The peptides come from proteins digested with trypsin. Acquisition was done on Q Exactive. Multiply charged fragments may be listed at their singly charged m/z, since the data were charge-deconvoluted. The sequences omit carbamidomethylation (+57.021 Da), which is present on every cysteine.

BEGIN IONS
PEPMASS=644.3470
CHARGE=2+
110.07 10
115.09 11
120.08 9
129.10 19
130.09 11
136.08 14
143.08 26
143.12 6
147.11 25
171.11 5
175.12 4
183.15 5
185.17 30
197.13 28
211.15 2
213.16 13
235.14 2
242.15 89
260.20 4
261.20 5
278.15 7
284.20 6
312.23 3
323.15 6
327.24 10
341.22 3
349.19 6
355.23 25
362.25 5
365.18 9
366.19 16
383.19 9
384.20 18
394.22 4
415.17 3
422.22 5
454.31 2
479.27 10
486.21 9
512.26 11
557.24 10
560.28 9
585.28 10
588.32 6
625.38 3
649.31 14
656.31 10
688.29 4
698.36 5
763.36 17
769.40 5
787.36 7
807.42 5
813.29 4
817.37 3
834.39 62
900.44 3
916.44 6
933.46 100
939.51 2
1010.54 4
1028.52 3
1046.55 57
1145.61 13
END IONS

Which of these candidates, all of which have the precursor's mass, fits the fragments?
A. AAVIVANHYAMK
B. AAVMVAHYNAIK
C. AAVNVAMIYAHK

Candidate A: AAVIVANHYAMK. Counting the matched b and y ions gives 15 for A, 8 for B and 5 for C.

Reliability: 0.99
Fragment assignments: 110.07 Imm-H | 115.09 a(2) | 129.10 y(1)-H2O | 130.09 y(1)-NH3 | 136.08 Imm-Y | 143.08 b(2) | 143.12 internal AV-CO | 147.11 y(1) | 171.11 internal AV | 185.17 internal VI-CO | 213.16 internal VI | 242.15 b(3) | 278.15 y(2) | 284.20 internal AVI | 312.23 internal VIV | 323.15 internal ANH | 327.24 a(4) | 349.19 y(3) | 355.23 b(4) | 415.17 internal NHY | 422.22 internal VANH | 454.31 b(5) | 486.21 internal ANHY | 649.31 y(5) | 763.36 y(6) | 817.37 y(7)-NH3 | 834.39 y(7) | 916.44 y(8)-NH3 | 933.46 y(8) | 939.51 b(9) | 1010.54 b(10) | 1046.55 y(9) | 1145.61 y(10)